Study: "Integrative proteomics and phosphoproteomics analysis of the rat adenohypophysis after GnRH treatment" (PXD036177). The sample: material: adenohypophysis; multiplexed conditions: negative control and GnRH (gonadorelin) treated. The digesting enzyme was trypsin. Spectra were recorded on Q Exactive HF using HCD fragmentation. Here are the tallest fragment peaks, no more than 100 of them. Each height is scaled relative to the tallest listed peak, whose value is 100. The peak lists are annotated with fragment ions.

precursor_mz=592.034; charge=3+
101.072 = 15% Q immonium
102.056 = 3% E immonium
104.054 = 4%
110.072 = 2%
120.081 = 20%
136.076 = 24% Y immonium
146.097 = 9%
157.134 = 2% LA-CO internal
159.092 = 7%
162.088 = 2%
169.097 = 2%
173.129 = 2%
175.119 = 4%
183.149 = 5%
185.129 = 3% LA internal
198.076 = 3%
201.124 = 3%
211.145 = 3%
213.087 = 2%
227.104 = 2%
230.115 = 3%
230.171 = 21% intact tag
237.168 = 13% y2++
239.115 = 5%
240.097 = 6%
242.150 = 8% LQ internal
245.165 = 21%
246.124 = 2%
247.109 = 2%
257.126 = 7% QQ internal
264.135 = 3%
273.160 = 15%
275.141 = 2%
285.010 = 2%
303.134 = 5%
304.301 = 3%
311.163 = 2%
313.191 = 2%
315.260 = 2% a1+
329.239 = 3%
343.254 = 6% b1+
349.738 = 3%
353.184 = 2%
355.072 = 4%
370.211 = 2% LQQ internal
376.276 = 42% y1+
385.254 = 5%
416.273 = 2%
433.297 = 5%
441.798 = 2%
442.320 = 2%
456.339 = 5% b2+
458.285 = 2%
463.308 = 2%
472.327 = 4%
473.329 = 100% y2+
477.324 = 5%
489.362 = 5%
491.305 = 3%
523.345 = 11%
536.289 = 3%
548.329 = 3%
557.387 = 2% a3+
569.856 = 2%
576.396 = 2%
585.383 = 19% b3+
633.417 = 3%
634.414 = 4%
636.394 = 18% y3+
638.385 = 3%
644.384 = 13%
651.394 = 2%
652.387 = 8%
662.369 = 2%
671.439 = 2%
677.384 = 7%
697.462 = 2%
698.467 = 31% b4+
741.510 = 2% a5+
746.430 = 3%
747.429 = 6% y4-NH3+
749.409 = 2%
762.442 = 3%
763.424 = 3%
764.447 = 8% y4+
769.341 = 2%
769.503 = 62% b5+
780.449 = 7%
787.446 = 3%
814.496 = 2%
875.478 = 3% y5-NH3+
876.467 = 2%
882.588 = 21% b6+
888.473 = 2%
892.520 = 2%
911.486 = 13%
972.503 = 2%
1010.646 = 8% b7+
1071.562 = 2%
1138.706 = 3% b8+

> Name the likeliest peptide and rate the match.
[+229.1629]-LLELALQQYPK[+229.1629] (confident)

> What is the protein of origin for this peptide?
DnaJ homolog subfamily C member 1 (Dnajc1, F1LVX1), residues 515 to 525.

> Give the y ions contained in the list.
y1, y2, y3 and y4.